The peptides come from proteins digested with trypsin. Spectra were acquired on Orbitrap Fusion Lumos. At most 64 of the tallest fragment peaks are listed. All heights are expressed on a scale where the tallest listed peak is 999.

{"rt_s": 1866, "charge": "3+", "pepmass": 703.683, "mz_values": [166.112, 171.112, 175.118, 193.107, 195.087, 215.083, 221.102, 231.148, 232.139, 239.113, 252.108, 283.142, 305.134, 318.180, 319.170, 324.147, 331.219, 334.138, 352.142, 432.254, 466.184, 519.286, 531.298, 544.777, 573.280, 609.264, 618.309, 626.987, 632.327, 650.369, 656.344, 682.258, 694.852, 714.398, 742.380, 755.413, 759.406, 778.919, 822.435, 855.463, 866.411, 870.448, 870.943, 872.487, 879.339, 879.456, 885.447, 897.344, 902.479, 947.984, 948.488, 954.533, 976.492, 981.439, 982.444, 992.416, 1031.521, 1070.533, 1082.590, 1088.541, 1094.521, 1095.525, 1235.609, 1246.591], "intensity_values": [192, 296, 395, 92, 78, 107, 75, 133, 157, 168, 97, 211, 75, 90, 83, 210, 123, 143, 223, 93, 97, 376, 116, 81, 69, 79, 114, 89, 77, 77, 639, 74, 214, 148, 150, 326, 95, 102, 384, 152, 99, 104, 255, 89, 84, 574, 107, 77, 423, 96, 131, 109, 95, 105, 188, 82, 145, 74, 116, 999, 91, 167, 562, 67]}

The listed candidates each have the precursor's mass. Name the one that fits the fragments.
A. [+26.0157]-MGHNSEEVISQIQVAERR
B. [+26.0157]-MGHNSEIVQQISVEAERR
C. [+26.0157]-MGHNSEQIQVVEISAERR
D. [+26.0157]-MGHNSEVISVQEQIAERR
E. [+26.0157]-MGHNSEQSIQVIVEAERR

Answer: E, [+26.0157]-MGHNSEQSIQVIVEAERR. Matched b and y ions per candidate: 14 for A, 15 for B, 15 for C, 15 for D and 18 for E.

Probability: 0.85
Assignments: 166.112 = y2^2+ | 175.118 = y1 | 215.083 = b2 | 324.147 = a3 | 331.219 = y2 | 352.142 = b3 | 466.184 = b4 | 531.298 = y4 | 632.327 = y16^3+ | 650.369 = y11^2+ | 682.258 = b6 | 714.398 = y12^2+ | 742.380 = y6-17 | 759.406 = y6 | 778.919 = y13^2+ | 822.435 = y14^2+ | 855.463 = y7-17 | 870.448 = y15-18^2+ | 870.943 = y15-17^2+ | 872.487 = y7 | 879.339 = b8-18 | 879.456 = y15^2+ | 897.344 = b8 | 947.984 = y16^2+ | 948.488 = y16^2+ 13C | 954.533 = y8-17 | 976.492 = y17^2+ | 992.416 = b9-18 | 1082.590 = y9-17